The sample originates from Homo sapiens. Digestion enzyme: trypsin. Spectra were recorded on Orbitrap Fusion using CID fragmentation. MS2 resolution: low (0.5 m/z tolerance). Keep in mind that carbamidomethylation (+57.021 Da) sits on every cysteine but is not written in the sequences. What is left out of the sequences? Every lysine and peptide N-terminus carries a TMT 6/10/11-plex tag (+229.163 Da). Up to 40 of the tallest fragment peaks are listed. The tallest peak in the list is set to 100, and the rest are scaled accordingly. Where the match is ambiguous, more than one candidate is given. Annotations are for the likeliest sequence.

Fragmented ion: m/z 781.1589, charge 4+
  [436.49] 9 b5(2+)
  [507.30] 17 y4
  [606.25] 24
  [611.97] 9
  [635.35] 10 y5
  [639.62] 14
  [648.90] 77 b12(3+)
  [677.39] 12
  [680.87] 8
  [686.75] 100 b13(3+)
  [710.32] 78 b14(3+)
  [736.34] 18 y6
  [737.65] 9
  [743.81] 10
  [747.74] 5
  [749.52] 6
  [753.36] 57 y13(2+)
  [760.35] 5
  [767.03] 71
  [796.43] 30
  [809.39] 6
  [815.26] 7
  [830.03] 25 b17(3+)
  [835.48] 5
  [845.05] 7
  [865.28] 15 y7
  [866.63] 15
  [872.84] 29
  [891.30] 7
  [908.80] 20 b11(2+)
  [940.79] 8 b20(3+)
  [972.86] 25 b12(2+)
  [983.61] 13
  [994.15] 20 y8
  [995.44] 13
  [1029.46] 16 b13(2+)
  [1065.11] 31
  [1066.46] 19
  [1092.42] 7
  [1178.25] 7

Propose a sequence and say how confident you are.
RLQEDKEQMAQQLAEETQGFQR, confident, 99%

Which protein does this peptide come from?
Plectin (PLEC, Q15149), residues 2482 to 2503.

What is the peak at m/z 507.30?
The ion y4 gives the peak at m/z 507.30; it corresponds to the last 4 residues (GFQR), charge 1+.